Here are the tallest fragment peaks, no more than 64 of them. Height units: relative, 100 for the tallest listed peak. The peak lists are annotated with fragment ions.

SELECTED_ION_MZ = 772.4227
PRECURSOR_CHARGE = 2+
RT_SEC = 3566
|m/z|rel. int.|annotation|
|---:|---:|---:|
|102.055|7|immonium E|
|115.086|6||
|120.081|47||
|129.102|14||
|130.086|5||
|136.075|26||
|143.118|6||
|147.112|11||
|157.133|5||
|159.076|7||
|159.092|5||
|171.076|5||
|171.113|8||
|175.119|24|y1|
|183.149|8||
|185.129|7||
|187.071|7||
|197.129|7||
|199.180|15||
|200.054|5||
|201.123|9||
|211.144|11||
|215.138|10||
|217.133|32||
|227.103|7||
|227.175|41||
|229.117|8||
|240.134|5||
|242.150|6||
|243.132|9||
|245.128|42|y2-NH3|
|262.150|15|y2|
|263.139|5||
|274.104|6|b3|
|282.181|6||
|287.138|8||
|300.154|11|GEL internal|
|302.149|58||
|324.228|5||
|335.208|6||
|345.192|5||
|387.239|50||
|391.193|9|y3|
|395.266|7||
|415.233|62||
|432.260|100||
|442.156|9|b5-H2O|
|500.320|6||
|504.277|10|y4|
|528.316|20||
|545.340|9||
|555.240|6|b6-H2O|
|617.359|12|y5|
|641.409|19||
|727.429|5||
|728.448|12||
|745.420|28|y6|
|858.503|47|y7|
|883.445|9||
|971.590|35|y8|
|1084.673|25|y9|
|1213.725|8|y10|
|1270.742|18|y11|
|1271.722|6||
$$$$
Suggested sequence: GN[Deamidated]TGELLLQLLESR
P(correct): 0.98
Modifications: deamidation on N2 | Elemental formula: C66H114N18O24 | Monoisotopic mass: 1542.8253 Da | Error: +3.6 ppm | Explained intensity: 30% | Backbone bonds with an ion: 11 of 13 | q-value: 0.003 | Observed mass: 1542.831 Da | Order not fixed by the main ion series: G1-T3

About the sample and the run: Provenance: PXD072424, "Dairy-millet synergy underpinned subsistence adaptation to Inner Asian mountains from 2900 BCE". Protease: trypsin. Acquisition instrument: Q Exactive HF.